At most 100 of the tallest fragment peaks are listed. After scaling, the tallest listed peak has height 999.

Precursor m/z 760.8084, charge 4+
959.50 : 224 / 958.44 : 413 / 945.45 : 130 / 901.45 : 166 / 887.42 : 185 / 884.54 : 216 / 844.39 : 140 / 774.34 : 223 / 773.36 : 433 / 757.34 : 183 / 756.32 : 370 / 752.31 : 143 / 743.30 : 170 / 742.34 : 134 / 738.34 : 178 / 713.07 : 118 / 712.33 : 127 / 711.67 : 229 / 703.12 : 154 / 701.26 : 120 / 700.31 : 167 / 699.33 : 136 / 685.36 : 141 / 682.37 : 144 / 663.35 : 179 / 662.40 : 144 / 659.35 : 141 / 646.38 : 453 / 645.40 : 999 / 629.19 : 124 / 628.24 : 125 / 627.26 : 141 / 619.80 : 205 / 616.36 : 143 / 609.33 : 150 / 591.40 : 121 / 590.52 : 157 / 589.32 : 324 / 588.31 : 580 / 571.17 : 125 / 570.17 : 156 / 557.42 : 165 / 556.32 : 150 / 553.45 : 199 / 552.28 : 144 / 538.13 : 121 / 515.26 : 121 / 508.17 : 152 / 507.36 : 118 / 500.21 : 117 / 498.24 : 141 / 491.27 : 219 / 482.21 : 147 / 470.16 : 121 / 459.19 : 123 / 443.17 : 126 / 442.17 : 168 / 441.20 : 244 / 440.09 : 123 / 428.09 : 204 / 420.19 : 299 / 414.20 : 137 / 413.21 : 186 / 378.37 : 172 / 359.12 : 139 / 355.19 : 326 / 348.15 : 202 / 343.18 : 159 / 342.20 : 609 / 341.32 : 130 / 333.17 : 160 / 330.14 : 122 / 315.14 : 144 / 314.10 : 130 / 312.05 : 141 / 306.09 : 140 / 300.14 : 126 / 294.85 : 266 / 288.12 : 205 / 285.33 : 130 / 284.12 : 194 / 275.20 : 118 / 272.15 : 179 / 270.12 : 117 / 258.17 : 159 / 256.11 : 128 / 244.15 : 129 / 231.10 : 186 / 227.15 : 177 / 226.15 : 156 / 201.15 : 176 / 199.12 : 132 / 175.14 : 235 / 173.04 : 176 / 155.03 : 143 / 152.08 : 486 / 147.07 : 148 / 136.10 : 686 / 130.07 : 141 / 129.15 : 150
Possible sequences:
* EEPEDVGMAPGEASQGS(ph)DSEGGAQGPASASR | uncertain
* EEPEDVGMAPGEASQGSDS(ph)EGGAQGPASASR | outside chance
* EEPEDVGMAPGEAS(ph)QGSDSEGGAQGPASASR | outside chance
Localization is not certain.
From protein: (E3-independent) E2 ubiquitin-conjugating enzyme UBE2O (Ube2o, Q6ZPJ3)
Protein positions: 1180-1210
Peak identities under the best match: 175.14 [y1] | 231.10 [a2] | 244.15 [y2-18] | 333.17 [y3] | 420.19 [y4] | 491.27 [y5] | 588.31 [y6] | 645.40 [y7] | 646.38 [y7 M+1] | 699.33 [b6] | 738.34 [b7-18] | 756.32 [b7] | 773.36 [y8] | 774.34 [y8 M+1] | 844.39 [y9] | 887.42 [b8] | 901.45 [y10] | 958.44 [y11 or b9]

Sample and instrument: Species of origin: Mus musculus. MS used: Orbitrap Fusion Lumos. Fragment tolerance: 0.5 m/z.